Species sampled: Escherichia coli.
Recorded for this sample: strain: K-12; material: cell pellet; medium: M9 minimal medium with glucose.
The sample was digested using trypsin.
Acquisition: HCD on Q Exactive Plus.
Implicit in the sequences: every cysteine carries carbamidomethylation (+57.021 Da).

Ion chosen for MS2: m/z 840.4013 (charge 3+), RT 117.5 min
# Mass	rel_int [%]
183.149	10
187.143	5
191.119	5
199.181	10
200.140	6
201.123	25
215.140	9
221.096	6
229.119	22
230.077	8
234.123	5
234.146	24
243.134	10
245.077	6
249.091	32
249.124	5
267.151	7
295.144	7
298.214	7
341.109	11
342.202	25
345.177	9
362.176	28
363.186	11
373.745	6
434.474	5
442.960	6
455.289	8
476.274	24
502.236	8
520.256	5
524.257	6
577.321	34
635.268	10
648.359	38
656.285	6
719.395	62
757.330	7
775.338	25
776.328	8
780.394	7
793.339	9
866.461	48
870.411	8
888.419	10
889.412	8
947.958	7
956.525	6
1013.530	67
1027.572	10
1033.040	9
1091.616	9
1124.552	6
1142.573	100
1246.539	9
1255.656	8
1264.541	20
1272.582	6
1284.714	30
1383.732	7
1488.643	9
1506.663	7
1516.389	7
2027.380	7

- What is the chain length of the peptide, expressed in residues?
  Number of residues: 23.

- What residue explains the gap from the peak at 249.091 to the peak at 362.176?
  The match is leucine or isoleucine (L/I): gap 113.085, residue mass 113.084.

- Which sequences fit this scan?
    M[+15.9949]TLSADGTIEDNIEFFAATIESK, probability 99%

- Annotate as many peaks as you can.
  187.143 [internal TL-CO], 201.123 [internal LS], 215.140 [internal TL], 221.096 [a2+], 230.077 [internal DN], 234.146 [y2+], 243.134 [internal IE], 245.077 [internal ED], 249.091 [b2+], 267.151 [internal FF-CO], 295.144 [internal FF], 345.177 [y3-H2O+], 362.176 [b3+], 363.186 [y3+], 476.274 [y4+], 502.236 [b5-H2O+], 577.321 [y5+], 635.268 [b6+], 648.359 [y6+], 719.395 [y7+], 775.338 [b8-H2O+], 793.339 [b8+], 866.461 [y8+], 888.419 [b9-H2O+], 1013.530 [y9+], 1124.552 [y10-H2O+], 1142.573 [y10+], 1246.539 [b12-H2O+], 1255.656 [y11+], 1264.541 [b12+], 1488.643 [b14-H2O+], 1506.663 [b14+]

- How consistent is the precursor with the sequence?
  Using the theoretical m/z of 840.4001, one obtains an error of +1.4 ppm.

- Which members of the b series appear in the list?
  b2, b3, b6, b8, b12 and b14.